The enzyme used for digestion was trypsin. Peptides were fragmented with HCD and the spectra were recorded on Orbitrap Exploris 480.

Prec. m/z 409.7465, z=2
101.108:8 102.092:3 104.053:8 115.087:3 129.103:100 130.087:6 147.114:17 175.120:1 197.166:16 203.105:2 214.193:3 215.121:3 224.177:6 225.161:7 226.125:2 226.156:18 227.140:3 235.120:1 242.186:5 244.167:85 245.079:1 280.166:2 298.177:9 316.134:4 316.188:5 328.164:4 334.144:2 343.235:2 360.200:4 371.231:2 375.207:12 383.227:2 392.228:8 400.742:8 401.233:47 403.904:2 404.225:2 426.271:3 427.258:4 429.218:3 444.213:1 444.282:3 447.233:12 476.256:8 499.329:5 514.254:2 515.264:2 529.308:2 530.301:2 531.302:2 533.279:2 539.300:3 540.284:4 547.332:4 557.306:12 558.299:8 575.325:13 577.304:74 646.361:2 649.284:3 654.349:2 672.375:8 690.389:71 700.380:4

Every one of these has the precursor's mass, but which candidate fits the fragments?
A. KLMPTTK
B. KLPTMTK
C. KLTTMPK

C, KLTTMPK. b and y ions with a match: 5 for A, 5 for B and 11 for C.

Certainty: 0.99
Annotated peaks: 101.108 (a1), 104.053 (immonium M), 129.103 (y1-H2O), 130.087 (y1-NH3), 147.114 (y1), 203.105 (int. TT), 214.193 (a2), 224.177 (b2-H2O), 225.161 (b2-NH3), 226.156 (y2-H2O), 227.140 (y2-NH3), 242.186 (b2), 244.167 (y2), 298.177 (int. LTT-H2O), 316.134 (int. TTM-H2O), 316.188 (int. LTT), 334.144 (int. TTM), 343.235 (b3), 375.207 (y3), 400.742 (p-H2O^2), 401.233 (p-NH3^2), 426.271 (b4-H2O), 427.258 (b4-NH3), 444.282 (b4), 476.256 (y4), 547.332 (a5), 558.299 (b5-NH3), 575.325 (b5), 577.304 (y5), 672.375 (b6), 690.389 (y6)
Likely interfering peptide: AKDELPQSGAGR, charge 3, m/z 410.22; its peaks: 175.120 (y1), 360.200 (y4), 444.213 (b4), 447.233 (y5), 654.349 (b6)